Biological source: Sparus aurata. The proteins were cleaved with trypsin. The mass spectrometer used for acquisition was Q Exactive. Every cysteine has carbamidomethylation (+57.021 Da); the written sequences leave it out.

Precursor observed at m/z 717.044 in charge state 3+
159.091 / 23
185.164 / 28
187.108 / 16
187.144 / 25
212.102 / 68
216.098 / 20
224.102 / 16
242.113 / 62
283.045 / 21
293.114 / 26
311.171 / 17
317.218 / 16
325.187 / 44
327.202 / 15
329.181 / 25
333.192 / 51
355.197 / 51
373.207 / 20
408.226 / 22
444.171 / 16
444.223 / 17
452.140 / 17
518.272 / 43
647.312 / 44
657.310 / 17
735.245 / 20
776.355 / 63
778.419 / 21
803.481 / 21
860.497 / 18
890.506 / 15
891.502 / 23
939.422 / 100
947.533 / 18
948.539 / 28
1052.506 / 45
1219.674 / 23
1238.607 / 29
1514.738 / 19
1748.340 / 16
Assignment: GTTIIPNLTSVLYEEGQWK
Confidence: 90%
Modified residues: none
Chemical formula: C98H153N23O31
Monoisotopic mass: 2148.1103 Da
Intensity explained: 64%
Bond coverage: 8 of 18
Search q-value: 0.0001
From protein: Cytochrome P450, family 2, subfamily X, polypeptide 9 (LOC115586055, A0A671VMC7)
Protein's organism: Sparus aurata
Observed mass: 2148.110 Da
Fragment ions:
159.091 / 23 <imm. W>
185.164 / 28 <?>
187.108 / 16 <SV internal>
187.144 / 25 <?>
212.102 / 68 <PN internal>
216.098 / 20 <?>
224.102 / 16 <?>
242.113 / 62 <b_3-H2O>
283.045 / 21 <?>
293.114 / 26 <YE internal>
311.171 / 17 <NLT-H2O internal>
317.218 / 16 <?>
325.187 / 44 <IPN internal>
327.202 / 15 <?>
329.181 / 25 <NLT internal>
333.192 / 51 <y_2>
355.197 / 51 <b_4-H2O>
373.207 / 20 <b_4>
408.226 / 22 <?>
444.171 / 16 <EEGQ internal>
444.223 / 17 <y_3-NH3>
452.140 / 17 <?>
518.272 / 43 <y_4>
647.312 / 44 <y_5>
657.310 / 17 <?>
735.245 / 20 <?>
776.355 / 63 <y_6>
778.419 / 21 <?>
803.481 / 21 <?>
860.497 / 18 <?>
890.506 / 15 <?>
891.502 / 23 <?>
939.422 / 100 <y_7>
947.533 / 18 <?>
948.539 / 28 <?>
1052.506 / 45 <y_8>
1219.674 / 23 <?>
1238.607 / 29 <y_10>
1514.738 / 19 <?>
1748.340 / 16 <?>